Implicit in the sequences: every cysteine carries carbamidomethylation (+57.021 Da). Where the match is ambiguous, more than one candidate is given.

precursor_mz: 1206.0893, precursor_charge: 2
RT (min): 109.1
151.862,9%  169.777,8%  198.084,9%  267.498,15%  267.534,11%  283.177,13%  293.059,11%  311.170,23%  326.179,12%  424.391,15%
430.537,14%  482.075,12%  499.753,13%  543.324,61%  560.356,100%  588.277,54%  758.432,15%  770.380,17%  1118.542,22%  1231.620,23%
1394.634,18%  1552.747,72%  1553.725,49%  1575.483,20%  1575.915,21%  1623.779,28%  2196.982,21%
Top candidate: (carb)-GPINYSLAGTYICEATNPIGTR
Probability correct: 0.90
Next best: none in contention
Chemical formula: C104H163N29O35S; Share of listed intensity explained: 47%; Bonds covered: 8 of 21
Assigned peaks:
mz,ion
198.084,b2
283.177,a3
311.170,b3
543.324,y5
588.277,b5
770.380,b7-H2O
1118.542,y10
1231.620,y11
1552.747,y14
1623.779,y15

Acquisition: The sample comes from Homo sapiens. Experimental condition: strain: NB4; material: cells; medium: RPMI-1640; method: label-free nanoLC-MS/MS, Q Exactive, Top10 HCD. The digestion used trypsin. Method used for fragmentation: HCD.